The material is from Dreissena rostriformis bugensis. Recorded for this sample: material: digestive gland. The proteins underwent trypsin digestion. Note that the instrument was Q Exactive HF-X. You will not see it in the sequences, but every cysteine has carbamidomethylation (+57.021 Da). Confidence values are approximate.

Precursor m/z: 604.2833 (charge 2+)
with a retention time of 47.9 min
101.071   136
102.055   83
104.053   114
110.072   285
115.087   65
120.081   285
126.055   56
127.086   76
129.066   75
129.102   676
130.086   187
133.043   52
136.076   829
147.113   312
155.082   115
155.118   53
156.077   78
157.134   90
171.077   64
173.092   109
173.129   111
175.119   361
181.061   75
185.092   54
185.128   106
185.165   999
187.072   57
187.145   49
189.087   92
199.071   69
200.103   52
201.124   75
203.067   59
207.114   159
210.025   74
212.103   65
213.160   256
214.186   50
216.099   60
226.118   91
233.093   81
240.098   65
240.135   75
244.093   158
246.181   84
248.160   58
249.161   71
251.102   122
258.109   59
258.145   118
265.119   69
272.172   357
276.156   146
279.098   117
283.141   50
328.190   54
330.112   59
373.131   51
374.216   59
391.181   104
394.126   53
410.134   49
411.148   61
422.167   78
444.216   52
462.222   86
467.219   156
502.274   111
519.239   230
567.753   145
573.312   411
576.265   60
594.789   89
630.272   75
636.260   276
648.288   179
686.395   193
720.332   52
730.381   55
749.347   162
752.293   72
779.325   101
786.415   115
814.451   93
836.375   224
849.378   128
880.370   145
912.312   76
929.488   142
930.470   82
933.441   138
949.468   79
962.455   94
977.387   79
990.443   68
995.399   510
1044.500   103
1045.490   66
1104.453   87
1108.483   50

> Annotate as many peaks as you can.
* 175.119 = y1 +R
* 374.216 = y3 +QA
* 502.274 = y4 +Q
* 573.312 = y5 +A
* 686.395 = y6 +L
* 814.451 = y7 +Q
* 929.488 = y8 +D
* 1044.500 = y9 +D
* 279.098 = b2 +YD
* 394.126 = b3 +D
* 251.102 = a2
* 101.071 = immonium Q
* 136.076 = immonium Y

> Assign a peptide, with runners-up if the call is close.
YDDQLAQQAR (confidence 90%)

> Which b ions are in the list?
b2 and b3.

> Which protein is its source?
AAA+ ATPase domain-containing protein (DPMN_129490, A0A9D4JYB0, Dreissena polymorpha), residues 136 to 145.

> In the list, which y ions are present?
y1, y3, y4, y5, y6, y7, y8 and y9.